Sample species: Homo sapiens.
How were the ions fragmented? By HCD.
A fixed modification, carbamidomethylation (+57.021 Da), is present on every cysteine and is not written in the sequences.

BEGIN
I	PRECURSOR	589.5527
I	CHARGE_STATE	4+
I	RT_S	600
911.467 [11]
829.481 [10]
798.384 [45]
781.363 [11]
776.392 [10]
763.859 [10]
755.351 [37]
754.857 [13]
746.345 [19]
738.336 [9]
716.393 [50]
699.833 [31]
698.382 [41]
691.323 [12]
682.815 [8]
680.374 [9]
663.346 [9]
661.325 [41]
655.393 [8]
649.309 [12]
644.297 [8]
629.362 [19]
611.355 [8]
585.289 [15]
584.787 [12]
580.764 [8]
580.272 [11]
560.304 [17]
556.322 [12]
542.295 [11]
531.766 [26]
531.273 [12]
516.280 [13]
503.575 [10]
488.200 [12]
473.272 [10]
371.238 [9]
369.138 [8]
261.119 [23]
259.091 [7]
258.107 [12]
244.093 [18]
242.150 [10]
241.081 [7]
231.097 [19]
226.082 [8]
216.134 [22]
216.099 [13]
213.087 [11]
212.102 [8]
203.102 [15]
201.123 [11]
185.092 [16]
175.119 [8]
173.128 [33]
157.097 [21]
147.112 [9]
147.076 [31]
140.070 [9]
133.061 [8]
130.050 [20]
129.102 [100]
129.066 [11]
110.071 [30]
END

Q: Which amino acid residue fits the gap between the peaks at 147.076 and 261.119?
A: The residue mass of asparagine (N) is 114.043, which matches the gap of 114.043.

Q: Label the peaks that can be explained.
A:
- y1, 147.076
- y2, 261.119
- y6, 661.325
- y7, 798.384
- y8, 911.467
- y10 2+, 584.787
- y11 2+, 649.309
- y12 2+, 699.833
- y13 2+, 763.859
- b2, 157.097
- b6, 516.280
- b7, 629.362
- b8, 716.393
- b9, 829.481
- y1-H2O, 129.066
- y1-NH3, 130.050
- y2-NH3, 244.093
- y6-NH3, 644.297
- y7-NH3, 781.363
- y12-NH3 2+, 691.323
- y13-H2O 2+, 754.857
- y13-NH3 2+, 755.351
- b7-H2O, 611.355
- b8-H2O, 698.382
- a2, 129.102
- a3, 216.134
- p-NH3 4+, 585.289
- int. SI-CO, 173.128
- int. SI, 201.123
- int. TE-CO, 203.102
- int. TE-H2O, 213.087
- int. SQ, 216.099
- int. TE, 231.097
- int. EE-H2O, 241.081
- int. IQ, 242.150
- int. EQ, 258.107
- int. EE, 259.091
- int. QTEE, 488.200
- H immonium, 110.071

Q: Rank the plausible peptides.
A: GVSKGSISIQTEEQIHGKSQNQ
Probability correct: 0.99

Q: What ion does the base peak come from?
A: m/z 129.102 = a2; the first 2 residues (GV), charge 1+, minus CO.